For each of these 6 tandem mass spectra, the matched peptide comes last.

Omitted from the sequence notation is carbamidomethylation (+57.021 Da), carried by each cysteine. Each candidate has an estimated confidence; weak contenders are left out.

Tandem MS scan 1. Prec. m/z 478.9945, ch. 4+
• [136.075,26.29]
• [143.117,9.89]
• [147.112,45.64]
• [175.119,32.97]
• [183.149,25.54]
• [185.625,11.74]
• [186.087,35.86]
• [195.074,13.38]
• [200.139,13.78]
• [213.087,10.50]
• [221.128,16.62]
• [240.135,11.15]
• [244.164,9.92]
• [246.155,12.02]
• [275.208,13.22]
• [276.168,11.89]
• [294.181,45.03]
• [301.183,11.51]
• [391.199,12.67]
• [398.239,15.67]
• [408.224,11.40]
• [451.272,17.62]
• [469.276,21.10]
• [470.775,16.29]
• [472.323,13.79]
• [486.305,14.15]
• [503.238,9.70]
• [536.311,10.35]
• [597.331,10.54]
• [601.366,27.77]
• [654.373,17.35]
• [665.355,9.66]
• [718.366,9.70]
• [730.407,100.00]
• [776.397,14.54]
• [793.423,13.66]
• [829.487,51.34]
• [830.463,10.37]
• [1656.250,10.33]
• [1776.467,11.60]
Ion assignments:
147.11  y1
275.21  y2
536.31  y4
665.36  y5
793.42  y6
200.14  b2
301.18  b3
398.24  b4
469.28  b5
597.33  b6
776.40  y6-NH3
451.27  b5-H2O
Plausible peptides:
- KATPAQM(ox)QTFQENFKK, secure
Mods: oxidation on M7; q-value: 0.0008

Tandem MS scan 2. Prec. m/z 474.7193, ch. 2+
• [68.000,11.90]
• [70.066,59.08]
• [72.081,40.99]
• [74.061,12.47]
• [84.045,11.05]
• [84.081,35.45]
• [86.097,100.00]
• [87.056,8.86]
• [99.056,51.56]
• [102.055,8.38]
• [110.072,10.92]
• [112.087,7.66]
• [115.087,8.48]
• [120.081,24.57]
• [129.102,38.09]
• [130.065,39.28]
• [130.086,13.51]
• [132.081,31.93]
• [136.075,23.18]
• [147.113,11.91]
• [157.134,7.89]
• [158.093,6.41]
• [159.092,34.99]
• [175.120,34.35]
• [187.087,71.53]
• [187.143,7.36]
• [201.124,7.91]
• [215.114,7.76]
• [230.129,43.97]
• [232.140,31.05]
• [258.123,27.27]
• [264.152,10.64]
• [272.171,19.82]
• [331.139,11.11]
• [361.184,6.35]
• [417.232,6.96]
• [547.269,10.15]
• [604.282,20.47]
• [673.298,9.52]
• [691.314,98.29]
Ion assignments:
175.12  y1
232.14  y2
361.18  y3
547.27  y4
604.28  y5
691.31  y6
258.12  b2
158.09  y1-NH3
215.11  y2-NH3
673.30  y6-H2O
230.13  a2
331.14  int WSG
84.05  imm E-H2O
102.06  imm E
112.09  imm R-NH3
159.09  imm W
Plausible peptides:
- AWSGWEGR, secure
Mods: none; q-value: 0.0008

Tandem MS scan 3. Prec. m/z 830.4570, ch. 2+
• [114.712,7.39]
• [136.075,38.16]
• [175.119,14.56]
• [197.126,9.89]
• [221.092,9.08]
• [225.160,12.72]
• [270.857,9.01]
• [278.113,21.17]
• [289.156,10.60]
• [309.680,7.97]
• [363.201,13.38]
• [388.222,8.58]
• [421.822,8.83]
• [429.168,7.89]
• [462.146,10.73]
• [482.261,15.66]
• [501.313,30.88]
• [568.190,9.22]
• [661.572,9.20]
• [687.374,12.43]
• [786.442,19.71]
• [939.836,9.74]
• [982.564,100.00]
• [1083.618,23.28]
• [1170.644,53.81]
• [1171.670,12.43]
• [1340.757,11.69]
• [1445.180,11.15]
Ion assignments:
175.12  y1
289.16  y2
501.31  y4
687.37  y6
786.44  y7
982.56  y9
1083.62  y10
1170.64  y11
1340.76  y13
197.13  int PV
221.09  int GY
278.11  int GYG
482.26  int PVVAD
136.08  imm Y
Plausible peptides:
- VGYGLSTPVVADVLNR, secure
Mods: none; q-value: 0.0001

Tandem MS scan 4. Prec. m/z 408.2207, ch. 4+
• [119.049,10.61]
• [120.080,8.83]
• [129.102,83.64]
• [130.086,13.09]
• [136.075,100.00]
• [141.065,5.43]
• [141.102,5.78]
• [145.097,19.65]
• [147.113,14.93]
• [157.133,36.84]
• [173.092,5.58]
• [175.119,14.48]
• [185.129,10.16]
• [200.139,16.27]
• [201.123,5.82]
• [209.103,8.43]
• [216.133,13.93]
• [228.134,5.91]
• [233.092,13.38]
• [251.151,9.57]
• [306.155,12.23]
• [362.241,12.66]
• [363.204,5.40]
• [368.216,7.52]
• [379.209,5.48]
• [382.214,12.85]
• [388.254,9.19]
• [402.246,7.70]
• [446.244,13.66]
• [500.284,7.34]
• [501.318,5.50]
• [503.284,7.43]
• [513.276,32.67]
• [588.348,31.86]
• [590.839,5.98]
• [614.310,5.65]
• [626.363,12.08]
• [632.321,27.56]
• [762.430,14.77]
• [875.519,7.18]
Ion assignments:
147.11  y1
362.24  y3
762.43  y7
875.52  y8
590.84  y11++
626.36  y12++
129.10  y1-H2O
130.09  y1-NH3
306.16  int PAH
136.08  imm Y
Plausible peptides:
- YNTAPAHIAETVSKK, probable
Mods: none; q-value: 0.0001

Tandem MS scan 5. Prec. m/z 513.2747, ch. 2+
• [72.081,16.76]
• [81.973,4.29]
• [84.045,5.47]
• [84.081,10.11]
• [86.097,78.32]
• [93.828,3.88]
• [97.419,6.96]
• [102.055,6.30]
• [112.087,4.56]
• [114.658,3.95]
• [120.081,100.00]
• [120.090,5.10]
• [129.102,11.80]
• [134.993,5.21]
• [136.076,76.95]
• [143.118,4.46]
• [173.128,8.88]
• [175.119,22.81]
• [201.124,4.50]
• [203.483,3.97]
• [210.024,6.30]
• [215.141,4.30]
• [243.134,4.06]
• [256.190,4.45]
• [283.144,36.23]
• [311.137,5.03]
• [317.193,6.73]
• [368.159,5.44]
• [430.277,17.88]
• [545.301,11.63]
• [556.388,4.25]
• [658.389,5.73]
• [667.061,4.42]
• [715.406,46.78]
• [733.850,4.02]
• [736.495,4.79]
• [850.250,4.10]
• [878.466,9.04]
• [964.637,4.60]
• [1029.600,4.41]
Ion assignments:
175.12  y1
317.19  y3
430.28  y4
545.30  y5
658.39  y6
715.41  y7
878.47  y8
311.14  b2
368.16  b3
283.14  a2
86.10  imm L/I
112.09  imm R-NH3
120.08  imm F
136.08  imm Y
Plausible peptides:
- FYGLDLAAR, secure
Mods: none; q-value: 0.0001

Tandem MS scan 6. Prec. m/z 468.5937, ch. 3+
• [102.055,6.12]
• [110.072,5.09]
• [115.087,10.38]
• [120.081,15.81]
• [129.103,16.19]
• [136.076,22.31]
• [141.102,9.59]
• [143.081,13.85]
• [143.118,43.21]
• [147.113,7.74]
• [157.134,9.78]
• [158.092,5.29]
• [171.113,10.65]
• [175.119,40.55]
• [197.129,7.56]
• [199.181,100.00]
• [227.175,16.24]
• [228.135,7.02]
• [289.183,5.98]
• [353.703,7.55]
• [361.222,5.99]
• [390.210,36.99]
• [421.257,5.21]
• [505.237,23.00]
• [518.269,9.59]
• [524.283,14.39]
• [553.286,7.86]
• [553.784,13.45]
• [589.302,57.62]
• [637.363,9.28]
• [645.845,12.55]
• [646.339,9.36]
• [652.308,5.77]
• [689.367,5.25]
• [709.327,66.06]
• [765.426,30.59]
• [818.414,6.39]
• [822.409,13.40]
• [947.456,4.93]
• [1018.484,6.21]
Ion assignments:
175.12  y1
421.26  y3
289.18  y4++
353.70  y5++
518.27  y8++
553.78  y9++
589.30  y10++
645.85  y11++
227.18  b2
158.09  y1-NH3
689.37  y5-NH3
818.41  y6-NH3
947.46  y7-NH3
199.18  a2
115.09  int AA-CO
143.08  int AA
102.06  imm E
120.08  imm F
Plausible peptides:
- LIAAAEEERFVR, secure
Mods: none; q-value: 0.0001

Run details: The digestion used trypsin. MS/MS on Q Exactive, fragmentation by HCD.